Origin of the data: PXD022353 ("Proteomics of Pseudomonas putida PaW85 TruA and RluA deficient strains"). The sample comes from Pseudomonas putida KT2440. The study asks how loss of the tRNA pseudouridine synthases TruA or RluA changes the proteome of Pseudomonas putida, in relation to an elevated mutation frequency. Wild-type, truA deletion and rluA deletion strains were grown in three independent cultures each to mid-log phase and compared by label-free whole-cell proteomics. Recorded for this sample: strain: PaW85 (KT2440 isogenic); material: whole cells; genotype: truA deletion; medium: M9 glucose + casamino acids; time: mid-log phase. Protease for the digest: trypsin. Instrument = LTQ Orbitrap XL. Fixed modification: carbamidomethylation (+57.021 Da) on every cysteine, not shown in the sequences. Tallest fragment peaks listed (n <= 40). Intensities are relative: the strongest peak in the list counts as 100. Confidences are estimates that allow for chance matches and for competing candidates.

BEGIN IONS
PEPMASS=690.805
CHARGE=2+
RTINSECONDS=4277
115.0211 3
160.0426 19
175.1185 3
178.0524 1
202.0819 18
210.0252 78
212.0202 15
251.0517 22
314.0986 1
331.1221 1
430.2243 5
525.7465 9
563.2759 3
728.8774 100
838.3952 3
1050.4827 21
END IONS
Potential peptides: {"SNEPDFQTDATR": 0.90}
Modifications: none
Molecular formula: C56H85N17O24
Calculated mass: 1379.5953 Da
Explained intensity: 19%
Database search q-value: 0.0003
Source protein: ThiJ/PfpI family protein (PP_2491, Q88K02)
Residues whose order the peaks leave open: S1-N2, P4-D5, F6-Q7, T8-T11
Peak assignments:
175.1185: y1+
563.2759: y5+
838.3952: y7+
1050.4827: y9+
525.7465: y9++
202.0819: b2+
331.1221: b3+
314.0986: b3-NH3+